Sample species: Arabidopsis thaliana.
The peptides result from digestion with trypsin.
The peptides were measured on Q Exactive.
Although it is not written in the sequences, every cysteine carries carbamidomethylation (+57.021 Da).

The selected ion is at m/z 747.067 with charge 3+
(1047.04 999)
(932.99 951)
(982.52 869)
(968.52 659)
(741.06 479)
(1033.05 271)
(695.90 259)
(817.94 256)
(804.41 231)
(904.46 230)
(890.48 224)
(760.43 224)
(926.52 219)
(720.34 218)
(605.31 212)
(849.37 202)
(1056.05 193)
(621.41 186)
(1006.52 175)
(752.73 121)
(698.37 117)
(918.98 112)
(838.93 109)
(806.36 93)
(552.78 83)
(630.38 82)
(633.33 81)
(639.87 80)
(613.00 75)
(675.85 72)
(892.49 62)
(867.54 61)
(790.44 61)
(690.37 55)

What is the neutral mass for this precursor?
2238.179 Da, obtained as 3 × (m/z − 1.00728).

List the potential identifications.
ARVYDDEVRKFVESLGVEK
Certainty: 0.99

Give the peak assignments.
b9++: 552.78
b5+: 605.31
b11++: 690.37
y12++: 695.90
b6+: 720.34
precursor-H2O+++: 741.06
y13++: 760.43
b13++: 804.41
y14++: 817.94
b14-H2O++: 838.93
b7+: 849.37
b15++: 904.46
b16++: 932.99
b17++: 982.52
y17++: 1006.52
b18++: 1047.04